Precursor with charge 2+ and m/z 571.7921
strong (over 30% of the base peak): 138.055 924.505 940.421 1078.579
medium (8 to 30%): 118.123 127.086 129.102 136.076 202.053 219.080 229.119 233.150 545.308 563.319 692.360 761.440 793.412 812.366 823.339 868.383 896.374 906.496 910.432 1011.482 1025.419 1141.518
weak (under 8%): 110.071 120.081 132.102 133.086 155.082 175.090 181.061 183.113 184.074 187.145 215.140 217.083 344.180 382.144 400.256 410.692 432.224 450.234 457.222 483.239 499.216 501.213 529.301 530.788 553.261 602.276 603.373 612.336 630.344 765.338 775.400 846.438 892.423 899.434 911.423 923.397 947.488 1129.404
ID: AM(ox)YGTKLETI, firm
Modified residues: oxidation on M2; Elemental formula: C50H83N11O17S; Theoretical neutral mass: 1141.5689 Da; Matched intensity: 36%; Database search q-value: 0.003; From protein: Peripheral plasma membrane protein CASK (CASK, O14936); Residues: 814-823; Protein's organism: Homo sapiens; Observed mass: 1141.570 Da
Matched peaks:
- 132.10: y1+
- 136.08: imm(Y)
- 155.08: b2-CH4SO+
- 215.14: y2-H2O+
- 219.08: b2+
- 233.15: y2+
- 344.18: y3-H2O+
- 382.14: b3+
- 400.26: GTKL internal
- 450.23: YGTK internal
- 603.37: y5+
- 761.44: y7+
- 846.44: b8-CH4SO+
- 892.42: b8-H2O+
- 906.50: y8-H2O+
- 910.43: b8+
- 924.51: y8+
- 947.49: b9-CH4SO+
- 1011.48: b9+
Probable co-eluting peptide: AMQDRYMEV (2+, m/z 571.75): b5+ 602.28, b6+ 765.34, y6+ 812.37, b7+ 896.37, y7+ 940.42, b8+ 1025.42

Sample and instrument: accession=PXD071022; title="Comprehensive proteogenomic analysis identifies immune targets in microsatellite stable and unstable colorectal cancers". This sample is of Homo sapiens origin. Conditions of this sample: material: primary tumor tissue (rectum); clinical group: rectum adenocarcinoma; extract: HLA class I peptides (W6/32 immunoprecipitation). The workflow contained no protease digestion step. Spectrometer: Orbitrap Ascend.